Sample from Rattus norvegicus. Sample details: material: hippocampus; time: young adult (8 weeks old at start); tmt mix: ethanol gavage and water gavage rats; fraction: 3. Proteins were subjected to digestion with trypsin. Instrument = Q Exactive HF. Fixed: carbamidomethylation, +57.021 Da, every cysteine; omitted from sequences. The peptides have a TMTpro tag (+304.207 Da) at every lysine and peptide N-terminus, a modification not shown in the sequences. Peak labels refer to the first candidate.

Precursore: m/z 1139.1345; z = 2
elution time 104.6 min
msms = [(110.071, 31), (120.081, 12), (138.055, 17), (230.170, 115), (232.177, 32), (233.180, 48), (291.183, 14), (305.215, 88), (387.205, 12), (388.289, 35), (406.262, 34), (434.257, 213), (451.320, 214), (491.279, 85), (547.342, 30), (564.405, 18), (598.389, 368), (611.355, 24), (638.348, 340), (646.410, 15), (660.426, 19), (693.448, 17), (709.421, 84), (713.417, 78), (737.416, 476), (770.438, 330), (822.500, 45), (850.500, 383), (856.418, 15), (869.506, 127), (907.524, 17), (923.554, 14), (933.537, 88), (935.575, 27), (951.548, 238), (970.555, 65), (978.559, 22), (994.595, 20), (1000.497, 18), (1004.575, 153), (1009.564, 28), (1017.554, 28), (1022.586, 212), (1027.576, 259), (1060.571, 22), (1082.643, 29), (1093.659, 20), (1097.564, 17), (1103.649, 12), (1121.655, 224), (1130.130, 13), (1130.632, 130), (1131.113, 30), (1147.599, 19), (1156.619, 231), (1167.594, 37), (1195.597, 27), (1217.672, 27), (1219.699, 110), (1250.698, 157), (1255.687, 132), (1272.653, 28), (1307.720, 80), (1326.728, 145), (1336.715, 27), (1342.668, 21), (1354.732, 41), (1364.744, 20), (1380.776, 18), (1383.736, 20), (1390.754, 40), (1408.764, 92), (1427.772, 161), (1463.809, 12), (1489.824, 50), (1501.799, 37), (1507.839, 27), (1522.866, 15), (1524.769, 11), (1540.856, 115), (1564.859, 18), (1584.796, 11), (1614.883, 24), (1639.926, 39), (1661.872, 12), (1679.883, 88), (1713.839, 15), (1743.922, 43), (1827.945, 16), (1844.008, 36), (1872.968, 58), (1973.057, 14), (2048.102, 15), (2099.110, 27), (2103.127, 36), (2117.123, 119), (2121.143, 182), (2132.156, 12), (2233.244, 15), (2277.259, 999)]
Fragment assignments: 451.320: y1 +K; 598.389: y2 +F; 713.417: y3 +D; 770.438: y4 +G; 869.506: y5 +V; 970.555: y6 +T; 1027.576: y7 +G; 1156.619: y8 +E; 1255.687: y9 +V; 1326.728: y10 +A; 1427.772: y11 +T; 1540.856: y12 +L; 1639.926: y13 +V; 1844.008: y15 +GF; 434.257: b1 +E; 491.279: b2 +G; 638.348: b3 +F; 737.416: b4 +V; 850.500: b5 +L; 951.548: b6 +T; 1022.586: b7 +A; 1121.655: b8 +V; 1250.698: b9 +E; 1307.720: b10 +G; 1408.764: b11 +T; 1507.839: b12 +V; 1564.859: b13 +G; 1679.883: b14 +D; 1009.564: y7-H2O; 933.537: b6-H2O; 1004.575: b7-H2O; 1103.649: b8-H2O; 1390.754: b11-H2O; 1489.824: b12-H2O; 1661.872: b14-H2O; 406.262: a1; 709.421: a4; 822.500: a5; 923.554: a6; 994.595: a7; 1093.659: a8; 1380.776: a11; 1130.130: precursor-H2O 2+; 1130.632: precursor-NH3 2+; 2277.259: precursor; 120.081: Imm-F; 305.215: tag ion
Peptide: EGFVLTAVEGTVGDFK
Certainty: 99%
PTMs: only the fixed ones | Calculated monoisotopic mass: 2276.2549 Da | Precursor error: -0.2 ppm | Backbone bonds with an ion: 15 of 15 | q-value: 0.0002 | Protein: Nodal modulator 1 (Nomo1, D3ZSA9) | Residues: 848-863 | Taxon: Rattus norvegicus | Precursor neutral mass: 2276.254 Da | Residues whose order the peaks leave open: none